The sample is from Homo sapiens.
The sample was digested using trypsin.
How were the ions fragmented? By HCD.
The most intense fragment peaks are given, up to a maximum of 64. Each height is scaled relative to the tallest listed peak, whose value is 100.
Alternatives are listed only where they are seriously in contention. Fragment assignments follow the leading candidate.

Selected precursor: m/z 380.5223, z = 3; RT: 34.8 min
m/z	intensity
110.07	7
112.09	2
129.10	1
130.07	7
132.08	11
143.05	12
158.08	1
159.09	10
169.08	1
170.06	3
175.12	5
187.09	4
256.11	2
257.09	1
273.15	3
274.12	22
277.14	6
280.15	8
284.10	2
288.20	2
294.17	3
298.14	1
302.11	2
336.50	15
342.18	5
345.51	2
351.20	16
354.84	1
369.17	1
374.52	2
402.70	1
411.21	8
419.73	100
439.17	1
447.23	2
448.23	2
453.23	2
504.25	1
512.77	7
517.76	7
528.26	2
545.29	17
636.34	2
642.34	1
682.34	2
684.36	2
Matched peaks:
- y1, 175.12
- y2, 288.20
- y3, 448.23
- y4, 545.29
- y4++, 273.15
- y5++, 351.20
- y6++, 419.73
- y6+++, 280.15
- y7++, 512.77
- y7+++, 342.18
- b2, 302.11
- b3, 439.17
- b4++, 298.14
- y4-NH3, 528.26
- y5-NH3, 684.36
- y6-NH3++, 411.21
- y7-NH3++, 504.25
- b2-H2O, 284.10
- a2, 274.12
- parent-H2O+++, 374.52
- HR internal, 294.17
- imm(H), 110.07
- imm(R-NH3), 112.09
- imm(W), 159.09
Proposed sequence: DWHRPC[Carbamidomethyl]LR, probability 0.90
Modifications: carbamidomethylation on C6 | Formula: C49H74N18O12S | Mass error: -0.3 ppm | Intensity explained: 73% | Bonds covered: 7 of 7 | Neutral mass: 1138.545 Da | Stretches of unproven order: none